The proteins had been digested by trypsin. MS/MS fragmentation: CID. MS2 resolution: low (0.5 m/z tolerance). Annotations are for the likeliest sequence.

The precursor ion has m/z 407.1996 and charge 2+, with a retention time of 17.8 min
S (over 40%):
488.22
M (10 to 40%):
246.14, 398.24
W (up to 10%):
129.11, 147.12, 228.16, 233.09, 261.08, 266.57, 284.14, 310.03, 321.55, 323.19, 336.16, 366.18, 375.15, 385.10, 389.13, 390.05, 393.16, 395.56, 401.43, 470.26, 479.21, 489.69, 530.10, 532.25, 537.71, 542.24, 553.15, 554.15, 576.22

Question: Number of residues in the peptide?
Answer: The peptide has 7 residues.

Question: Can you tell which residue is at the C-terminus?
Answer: K, that is, lysine.

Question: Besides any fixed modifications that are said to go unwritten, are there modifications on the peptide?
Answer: Yes, this peptide carries oxidation on M1.

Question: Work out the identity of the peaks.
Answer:
y1-H2O	129.11
y1	147.12
a2	233.09
b2	261.08
prec-H2O++	398.24
y4-NH3	479.21
y5	553.15
y5 13C	554.15

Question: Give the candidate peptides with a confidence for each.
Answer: M[+15.9949]IGPDHK
Probability correct: 95%
Other contenders: -

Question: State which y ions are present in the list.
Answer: y1 and y5.

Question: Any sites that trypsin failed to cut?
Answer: Missed cleavages: none.

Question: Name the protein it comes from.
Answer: Protein CreA (creA, P0AE93), residues 33 to 39.